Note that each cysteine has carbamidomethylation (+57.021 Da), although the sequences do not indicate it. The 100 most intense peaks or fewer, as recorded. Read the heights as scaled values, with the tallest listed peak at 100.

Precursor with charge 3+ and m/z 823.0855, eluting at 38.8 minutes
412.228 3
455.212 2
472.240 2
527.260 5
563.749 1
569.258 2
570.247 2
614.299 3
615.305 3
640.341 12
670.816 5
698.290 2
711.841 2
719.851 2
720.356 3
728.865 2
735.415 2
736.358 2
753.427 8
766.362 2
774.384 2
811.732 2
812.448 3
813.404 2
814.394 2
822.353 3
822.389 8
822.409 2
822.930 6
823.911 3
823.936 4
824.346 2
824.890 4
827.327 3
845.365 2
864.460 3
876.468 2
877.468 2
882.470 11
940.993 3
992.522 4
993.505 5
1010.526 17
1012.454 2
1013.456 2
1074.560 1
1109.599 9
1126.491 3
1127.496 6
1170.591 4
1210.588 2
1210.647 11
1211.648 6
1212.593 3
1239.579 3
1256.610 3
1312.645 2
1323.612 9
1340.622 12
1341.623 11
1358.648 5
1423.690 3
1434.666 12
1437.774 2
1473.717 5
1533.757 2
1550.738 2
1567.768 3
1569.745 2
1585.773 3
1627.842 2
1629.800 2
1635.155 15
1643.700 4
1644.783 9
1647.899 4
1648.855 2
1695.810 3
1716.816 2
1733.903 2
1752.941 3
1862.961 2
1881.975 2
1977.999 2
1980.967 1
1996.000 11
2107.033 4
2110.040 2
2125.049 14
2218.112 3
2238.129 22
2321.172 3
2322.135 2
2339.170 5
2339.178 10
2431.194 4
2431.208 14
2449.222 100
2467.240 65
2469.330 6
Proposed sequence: QTLEDEEGKNITVQEILDQHK - very strong, 99%
Modifications: none; Theoretical neutral mass: 2466.2238 Da; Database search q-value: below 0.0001; Protein: TlpA family protein disulfide reductase (D1632_17090, A0A3M7L985); Neutral mass: 2466.235 Da; Stretches of unproven order: E7-K9, N10-I11, Q19-K21
Matched peaks:
* 412.228 = y3
* 455.212 = b4-NH3
* 472.240 = b4
* 527.260 = y4
* 563.749 = b10-H2O 2+
* 569.258 = b5-H2O
* 570.247 = b5-NH3
* 640.341 = y5
* 670.816 = b12-H2O 2+
* 720.356 = b13-H2O 2+
* 735.415 = y6-H2O
* 753.427 = y6
* 864.460 = y7-H2O
* 876.468 = y15 2+
* 882.470 = y7
* 940.993 = y16 2+
* 992.522 = y8-H2O
* 993.505 = y8-NH3
* 1010.526 = y8
* 1012.454 = b9-H2O
* 1013.456 = b9-H2O isotope
* 1109.599 = y9
* 1126.491 = b10-H2O
* 1127.496 = b10-NH3
* 1210.647 = y10
* 1211.648 = y10 isotope
* 1239.579 = b11-H2O
* 1340.622 = b12-H2O
* 1341.623 = b12-H2O isotope
* 1358.648 = b12
* 1437.774 = y12
* 1567.768 = b14-H2O
* 1585.773 = b14
* 1733.903 = y15-H2O
* 1862.961 = y16-H2O
* 1977.999 = y17-H2O
* 1996.000 = y17
* 2107.033 = y18-H2O
* 2125.049 = y18
* 2238.129 = y19
* 2322.135 = y20-NH3
* 2339.170 = y20
* 2467.240 = parent

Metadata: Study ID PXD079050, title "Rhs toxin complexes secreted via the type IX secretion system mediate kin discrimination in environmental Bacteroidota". The origin of the sample is Chryseobacterium nematophagum. Recorded for this sample: material: culture supernatant (secreted proteins); time: overnight culture; extract: TCA precipitation. The digestion used trypsin. The instrument in this experiment was timsTOF HT.